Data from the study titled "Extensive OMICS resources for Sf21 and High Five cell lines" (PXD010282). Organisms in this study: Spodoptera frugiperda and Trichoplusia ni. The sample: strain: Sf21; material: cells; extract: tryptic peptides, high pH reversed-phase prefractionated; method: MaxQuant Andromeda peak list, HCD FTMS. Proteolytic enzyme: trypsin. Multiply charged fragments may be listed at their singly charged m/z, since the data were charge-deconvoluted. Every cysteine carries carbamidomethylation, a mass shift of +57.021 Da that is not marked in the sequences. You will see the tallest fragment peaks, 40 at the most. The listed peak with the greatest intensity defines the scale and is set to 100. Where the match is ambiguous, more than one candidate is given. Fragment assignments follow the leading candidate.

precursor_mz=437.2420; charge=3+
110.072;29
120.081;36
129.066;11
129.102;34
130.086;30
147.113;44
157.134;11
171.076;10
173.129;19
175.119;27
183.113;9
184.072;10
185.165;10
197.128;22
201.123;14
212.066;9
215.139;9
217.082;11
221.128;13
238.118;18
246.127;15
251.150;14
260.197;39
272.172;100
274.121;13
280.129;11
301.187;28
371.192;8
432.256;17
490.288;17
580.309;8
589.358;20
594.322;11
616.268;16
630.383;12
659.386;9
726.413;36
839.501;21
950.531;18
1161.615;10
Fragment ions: H immonium at 110.072, y1-18 at 129.102, y1-17 at 130.086, y1 at 147.113, b2-17 at 212.066, y2 at 260.197, y4 at 490.288, y5 at 589.358, y6 at 726.413, y7 at 839.501, y8-18 at 950.531
Hits: {"NNLELHVTEIK": "99%"}
Mods: none | Theoretical neutral mass: 1308.7038 Da | Mass error: +0.3 ppm | Intensity explained: 37% | Cleavages seen: 6 of 10 | Neutral mass: 1308.704 Da | Residues whose order the peaks leave open: N1-E4, T8-E9